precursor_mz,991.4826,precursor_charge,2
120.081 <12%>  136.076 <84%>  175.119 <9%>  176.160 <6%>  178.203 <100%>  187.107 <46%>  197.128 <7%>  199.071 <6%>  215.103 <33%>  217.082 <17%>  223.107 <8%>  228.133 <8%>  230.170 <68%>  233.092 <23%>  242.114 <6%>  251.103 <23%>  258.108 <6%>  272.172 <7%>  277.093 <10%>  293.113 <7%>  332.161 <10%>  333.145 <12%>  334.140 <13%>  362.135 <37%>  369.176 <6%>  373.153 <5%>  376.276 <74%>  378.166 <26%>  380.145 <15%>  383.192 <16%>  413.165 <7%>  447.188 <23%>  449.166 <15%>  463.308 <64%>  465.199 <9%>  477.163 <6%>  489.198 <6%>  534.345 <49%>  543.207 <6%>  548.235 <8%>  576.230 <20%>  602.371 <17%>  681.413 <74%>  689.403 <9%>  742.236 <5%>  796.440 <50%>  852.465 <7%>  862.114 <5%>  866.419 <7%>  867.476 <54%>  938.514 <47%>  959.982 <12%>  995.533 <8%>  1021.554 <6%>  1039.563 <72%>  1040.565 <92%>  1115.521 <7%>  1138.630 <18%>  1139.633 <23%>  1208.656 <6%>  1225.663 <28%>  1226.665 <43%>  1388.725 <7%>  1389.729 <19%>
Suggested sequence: DVYSEYSVTAADFASK[TMT6plex]
Confidence: 99%
PTMs: a TMT 6/10/11-plex tag on K16; Formula: C86[13C]4H133N18[15N]O31; Share of listed intensity explained: 75%; Protein match: Apolipoprotein B-100 (Apob, E9Q414); Neutral mass: 1980.951 Da
Ion assignments: y8 13C (1040.565); immonium Y (136.076); y4 (681.413); y1 (376.276); y8 (1039.563); whole tag (230.170); y2 (463.308); y6 (867.476); y5 (796.440); y3 (534.345); y7 (938.514); a2 (187.107); internal YSE-H2O (362.135); b2 (215.103); y10 (1225.663); b3 (378.166); b4-H2O (447.188); y9 13C (1139.633); internal YS (251.103); internal YS-H2O (233.092); b5-H2O (576.230); y9 (1138.630); internal SE (217.082); internal YSE (380.145); internal ADF (334.140); immonium F (120.081); b4 (465.199); internal YS-CO (223.107); internal EY (293.113); y11 (1388.725); internal SE-H2O (199.071); internal YSEY (543.207); internal AAD (258.108); y8-H2O (1021.554)

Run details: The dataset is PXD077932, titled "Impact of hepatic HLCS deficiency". Species of origin: Mus musculus. Recorded for this sample: run type: fraction series; material: liver; genotype: Hlcs floxed; time: 24 h fasted; tmt mix: eGFP-injected control and iCre-injected Hlcs liver knockout; fraction: 20. The protease used was trypsin. Spectra were acquired by HCD fragmentation; the instrument was Orbitrap Fusion Lumos.